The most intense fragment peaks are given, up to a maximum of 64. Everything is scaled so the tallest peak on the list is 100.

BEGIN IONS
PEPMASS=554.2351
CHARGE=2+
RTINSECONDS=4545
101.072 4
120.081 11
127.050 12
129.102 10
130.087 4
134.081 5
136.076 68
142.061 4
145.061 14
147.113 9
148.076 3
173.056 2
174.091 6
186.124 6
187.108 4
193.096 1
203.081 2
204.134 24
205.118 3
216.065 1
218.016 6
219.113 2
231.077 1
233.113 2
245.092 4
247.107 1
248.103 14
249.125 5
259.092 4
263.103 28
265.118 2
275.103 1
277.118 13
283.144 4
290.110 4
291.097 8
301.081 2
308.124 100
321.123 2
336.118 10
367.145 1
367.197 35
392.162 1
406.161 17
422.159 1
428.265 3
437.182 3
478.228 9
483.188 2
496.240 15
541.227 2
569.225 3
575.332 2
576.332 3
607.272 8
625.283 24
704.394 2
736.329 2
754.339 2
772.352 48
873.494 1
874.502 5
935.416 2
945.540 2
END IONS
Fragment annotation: y_1 +K = 147.11; y_2 +G = 204.13; y_3 +Y = 367.20; y_4 +E = 496.24; y_5 +E = 625.28; y_6 +F = 772.35; y_7 +Y = 935.42; b_1 +[Carbamidomethyl]-D = 173.06; b_2 +Y = 336.12; b_3 +F = 483.19; y_1-H2O = 129.10; y_1-NH3 = 130.09; y_2-H2O = 186.12; y_2-NH3 = 187.11; y_4-H2O = 478.23; y_5-H2O = 607.27; y_6-H2O = 754.34; a_1 = 145.06; a_2 = 308.12; internal FE-CO = 249.13; internal EE = 259.09; internal FE = 277.12; internal FEE = 406.16; internal EEY = 422.16; internal YFEE = 569.23; immonium F = 120.08; immonium Y = 136.08
Best candidate: [Carbamidomethyl]-DYFEEYGK (75%); or D[Carbamidomethyl]YFEEYGK (15%)
Localization is not certain.
Protein's organism: Homo sapiens
Neutral mass: 1106.456 Da

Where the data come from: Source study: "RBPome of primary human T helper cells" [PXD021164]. The sample material stems from Homo sapiens. Cleavage enzyme: trypsin. The spectra come from Q Exactive HF, and fragmentation was by HCD.